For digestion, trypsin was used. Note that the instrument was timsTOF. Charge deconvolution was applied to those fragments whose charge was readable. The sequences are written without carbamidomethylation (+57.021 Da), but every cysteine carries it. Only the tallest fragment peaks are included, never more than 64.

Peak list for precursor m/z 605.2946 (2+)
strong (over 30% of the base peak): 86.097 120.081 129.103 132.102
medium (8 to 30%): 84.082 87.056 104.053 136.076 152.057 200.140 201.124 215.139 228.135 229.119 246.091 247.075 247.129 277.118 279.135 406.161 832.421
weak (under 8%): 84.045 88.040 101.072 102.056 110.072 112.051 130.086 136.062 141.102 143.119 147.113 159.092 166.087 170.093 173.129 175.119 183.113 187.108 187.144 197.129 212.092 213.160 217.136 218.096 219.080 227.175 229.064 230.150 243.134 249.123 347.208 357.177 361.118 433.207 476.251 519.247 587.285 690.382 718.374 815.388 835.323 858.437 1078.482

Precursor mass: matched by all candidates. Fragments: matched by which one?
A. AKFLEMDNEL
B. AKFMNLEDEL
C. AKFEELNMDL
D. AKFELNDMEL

C, AKFEELNMDL. Matches (b and y ions) = 4 for A, 4 for B, 8 for C and 5 for D.

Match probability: 99%
Identified fragments: imm E-18 84.045, imm K-17 84.082, imm L/I 86.097, imm N 87.056, imm D 88.040, imm E 102.056, imm M 104.053, imm F 120.081, y1 132.102, b2-17 183.113, b2 200.140, int. EL-28 215.139, int. NM-28 218.096, int. MD-28 219.080, int. LN 228.135, y2-18 229.119, int. EL 243.134, int. NM 246.091, int. MD 247.075, y2 247.129, int. FE-28 249.123, int. FE 277.118, b3 347.208, int. ELN 357.177, int. NMD 361.118, int. FEE 406.161, b4 476.251, int. FEEL 519.247, b5-18 587.285, a6 690.382, b6 718.374, b7-17 815.388, b7 832.421, b9 1078.482